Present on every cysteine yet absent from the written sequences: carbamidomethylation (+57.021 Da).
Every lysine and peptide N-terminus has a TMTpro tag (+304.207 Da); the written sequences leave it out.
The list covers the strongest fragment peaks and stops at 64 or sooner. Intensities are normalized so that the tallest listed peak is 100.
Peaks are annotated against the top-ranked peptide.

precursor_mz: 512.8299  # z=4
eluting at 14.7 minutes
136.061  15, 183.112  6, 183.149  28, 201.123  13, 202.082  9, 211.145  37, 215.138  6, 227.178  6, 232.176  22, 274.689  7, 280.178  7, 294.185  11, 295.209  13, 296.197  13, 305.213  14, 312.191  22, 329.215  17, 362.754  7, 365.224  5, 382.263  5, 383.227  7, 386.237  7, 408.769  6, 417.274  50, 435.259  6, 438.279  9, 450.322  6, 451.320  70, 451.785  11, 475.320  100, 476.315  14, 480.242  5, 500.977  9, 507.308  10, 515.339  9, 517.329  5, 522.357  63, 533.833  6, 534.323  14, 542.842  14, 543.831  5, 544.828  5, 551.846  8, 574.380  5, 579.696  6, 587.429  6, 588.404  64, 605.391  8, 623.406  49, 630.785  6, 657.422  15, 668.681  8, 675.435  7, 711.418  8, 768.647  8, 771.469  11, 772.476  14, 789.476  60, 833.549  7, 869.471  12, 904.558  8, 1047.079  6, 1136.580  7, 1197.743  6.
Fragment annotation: {"IS-H2O internal": 183.112, "LP-CO internal": 183.149, "IS internal": 201.123, "SN internal": 202.082, "LP internal": 211.145, "IT internal": 215.138, "whole tag": 305.213, "PIT internal": 312.191, "PITA internal": 383.227, "y_5++": 417.274, "y_1+": 451.320, "b_2+": 475.320, "y_7++": 517.329, "y_2+": 522.357, "b_3+": 588.404, "y_3-H2O+": 605.391, "y_3+": 623.406, "b_4-H2O+": 657.422, "b_4+": 675.435, "b_5-H2O+": 771.469, "b_5+": 789.476, "y_5+": 833.549, "b_9-H2O+": 1197.743}
Top hit: AVISNILSLPITAK
Estimated confidence: high
Molecular formula: C82[13C]14H168N18[15N]4O25; Calculated mass: 2047.2902 Da; Share of listed intensity explained: 64%; Bond coverage: 9 of 13; From protein: Tenascin-R (TNR, Q92752); Organism: Homo sapiens; Observed mass: 2047.290 Da; Cleavage: one end was not made by the enzyme

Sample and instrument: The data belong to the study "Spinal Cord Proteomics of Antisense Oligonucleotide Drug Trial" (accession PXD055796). The sample comes from Homo sapiens. Sample conditions: run type: fraction series; material: spinal cord tissue; extract: high-pH reversed-phase peptide fraction; fraction: 62. The protein sample was treated with trypsin for digestion. Fragmentation was carried out by HCD, with Orbitrap Astral as the instrument.